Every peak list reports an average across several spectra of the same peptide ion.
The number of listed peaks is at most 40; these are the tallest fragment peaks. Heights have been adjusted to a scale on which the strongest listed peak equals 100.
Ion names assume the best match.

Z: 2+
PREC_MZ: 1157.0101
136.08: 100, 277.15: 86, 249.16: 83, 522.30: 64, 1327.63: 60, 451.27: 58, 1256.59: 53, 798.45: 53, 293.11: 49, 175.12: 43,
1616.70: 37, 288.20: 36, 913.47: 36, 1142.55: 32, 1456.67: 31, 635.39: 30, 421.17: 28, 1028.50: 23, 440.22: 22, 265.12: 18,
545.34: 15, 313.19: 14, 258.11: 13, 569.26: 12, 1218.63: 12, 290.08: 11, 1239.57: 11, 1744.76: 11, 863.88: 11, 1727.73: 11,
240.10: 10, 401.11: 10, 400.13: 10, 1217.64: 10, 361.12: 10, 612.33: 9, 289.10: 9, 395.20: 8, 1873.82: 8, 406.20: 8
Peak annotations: 136.08: imm. Y, 175.12: y1+, 240.10: int. EQ-H2O, 249.16: a2+, 258.11: int. EQ, 265.12: int. YE-CO, 277.15: b2+, 288.20: y2+, 289.10: int. QC[Carbamidomethyl], 290.08: int. C[Carbamidomethyl]E, 293.11: int. YE, 361.12: int. C[Carbamidomethyl]EA, 406.20: int. LYE, 421.17: int. YEQ, 440.22: b3+, 451.27: y3+, 522.30: y4+, 569.26: b4+, 635.39: y5+, 798.45: y6+, 863.88: y14-H2O++, 913.47: y7+, 1028.50: y8+, 1142.55: y9+, 1239.57: y10-NH3+, 1256.59: y10+, 1327.63: y11+, 1456.67: y12+, 1616.70: y13+, 1727.73: y14-NH3+, 1744.76: y14+, 1873.82: y15+
Match: YLYEQC[Carbamidomethyl]EANNDDYLAYLR (prob. 0.99)
Molecular formula: C102H145N25O35S | Matched intensity: 92% | Bond coverage: 16 of 17 | Order not fixed by the main ion series: Y1-L2

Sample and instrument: Sample species: Escherichia coli. Note that fragmentation was by HCD.